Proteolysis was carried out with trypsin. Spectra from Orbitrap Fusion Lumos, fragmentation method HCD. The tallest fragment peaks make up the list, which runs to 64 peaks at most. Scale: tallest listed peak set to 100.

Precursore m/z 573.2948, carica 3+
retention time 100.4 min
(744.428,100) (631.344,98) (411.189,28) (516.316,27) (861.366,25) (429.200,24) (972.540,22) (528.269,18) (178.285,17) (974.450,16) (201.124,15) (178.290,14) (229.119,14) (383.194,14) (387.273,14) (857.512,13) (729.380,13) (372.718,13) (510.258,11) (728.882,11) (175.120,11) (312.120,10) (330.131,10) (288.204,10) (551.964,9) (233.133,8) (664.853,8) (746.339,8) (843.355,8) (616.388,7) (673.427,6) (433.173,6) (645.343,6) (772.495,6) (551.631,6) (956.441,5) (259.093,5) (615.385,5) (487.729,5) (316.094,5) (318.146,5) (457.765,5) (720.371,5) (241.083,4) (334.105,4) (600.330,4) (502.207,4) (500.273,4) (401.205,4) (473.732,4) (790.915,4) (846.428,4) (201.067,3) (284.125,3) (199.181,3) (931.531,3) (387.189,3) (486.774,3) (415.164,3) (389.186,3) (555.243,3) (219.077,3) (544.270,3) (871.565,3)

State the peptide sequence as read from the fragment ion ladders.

The 3+ precursor at m/z 573.2948 corresponds to a neutral mass of 1716.863 Da.

y ions read from the C-terminal end; the starting point is water plus a proton (19.018):
y1 175.120: +156.102 = R
y2 288.204: +113.084 = L/I
y3 387.273: +99.069 = V
y4 516.316: +129.043 = E
y5 631.344: +115.028 = D
y6 744.428: +113.084 = L/I
y7 857.512: +113.084 = L/I
y8 972.540: +115.028 = D
Gap between the last y ion and the whole peptide (MH+): 745.33 = an unread stretch

b series (read from the N-terminus; start 1.007, a proton):
b2 259.093: +258.086 = a mass that would fit E + E
b3 330.131: +71.038 = A
b4 429.200: +99.069 = V
b5 528.269: +99.069 = V
b 746.339: +218.070 = a gap consistent with A + M(+15.99), or M + S
b 861.366: +115.027 = D
b 974.450: +113.084 = L/I

The steps fix (258.086 Da)AVV(218.070 Da)DLLDEVLR, where a mass stands for residues that they leave open. L is written for L/I.

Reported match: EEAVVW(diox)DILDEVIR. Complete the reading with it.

EE accounts for the 258.086 gap (calc. 258.085).
W(diox) accounts for the 218.070 gap (calc. 218.069).
Its calculated mass is 1716.857 Da, and the precursor gives 1716.863.

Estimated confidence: probable
Matched peaks:
- 175.120: y1
- 288.204: y2
- 387.273: y3
- 516.316: y4
- 631.344: y5
- 744.428: y6
- 372.718: y6++
- 857.512: y7
- 972.540: y8
- 486.774: y8++
- 645.343: y10++
- 259.093: b2
- 330.131: b3
- 429.200: b4
- 528.269: b5
- 746.339: b6
- 861.366: b7
- 974.450: b8
- 241.083: b2-H2O
- 312.120: b3-H2O
- 411.189: b4-H2O
- 510.258: b5-H2O
- 843.355: b7-H2O
- 956.441: b8-H2O
- 401.205: a4
- 500.273: a5
- 201.124: internal DI-CO
- 229.119: internal DI
- 318.146: internal VW(diox)
- 334.105: internal W(diox)D
- 433.173: internal VW(diox)D